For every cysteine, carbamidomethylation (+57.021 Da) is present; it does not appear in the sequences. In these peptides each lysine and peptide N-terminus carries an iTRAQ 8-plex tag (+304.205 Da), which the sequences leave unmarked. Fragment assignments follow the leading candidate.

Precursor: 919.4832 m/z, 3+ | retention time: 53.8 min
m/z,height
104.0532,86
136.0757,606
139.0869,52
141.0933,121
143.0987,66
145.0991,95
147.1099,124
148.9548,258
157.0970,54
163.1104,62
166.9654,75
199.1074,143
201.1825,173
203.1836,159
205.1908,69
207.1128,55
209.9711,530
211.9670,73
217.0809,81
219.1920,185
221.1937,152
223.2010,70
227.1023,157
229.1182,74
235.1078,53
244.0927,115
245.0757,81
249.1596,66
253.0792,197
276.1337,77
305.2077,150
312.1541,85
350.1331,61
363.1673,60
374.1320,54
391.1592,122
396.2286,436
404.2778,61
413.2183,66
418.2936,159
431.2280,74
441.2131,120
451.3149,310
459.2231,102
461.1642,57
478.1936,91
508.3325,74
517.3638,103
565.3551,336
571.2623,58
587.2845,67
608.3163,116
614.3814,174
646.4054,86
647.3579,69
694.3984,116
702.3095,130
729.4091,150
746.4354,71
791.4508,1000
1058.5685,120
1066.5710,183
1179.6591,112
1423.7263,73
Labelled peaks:
136.0757	imm. Y
418.2936	b_1+
451.3149	y_1+
517.3638	b_2+
614.3814	y_2+
646.4054	b_3+
729.4091	y_3+
1058.5685	y_6+
1066.5710	b_7+
1179.6591	b_8+
Suggested sequence: LVESGEFLNEYIDTLDYK, secure, 99%
Molecular formula: C112[13C]14H194N26[15N]2O40
Calculated mass: 2755.4418 Da
Error: -5.1 ppm
Matched intensity: 22%
Bond coverage: 9 of 17
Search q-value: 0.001
Source protein: Mediator complex subunit 16 C-terminal domain-containing protein (C7M84_022804, A0A423U5S6)
Position in protein: 133-150
Taxon: Penaeus vannamei

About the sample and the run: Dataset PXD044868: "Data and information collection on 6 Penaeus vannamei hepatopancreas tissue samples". Derived from Penaeus vannamei. The digest was prepared with trypsin. MS/MS acquired on Q Exactive HF.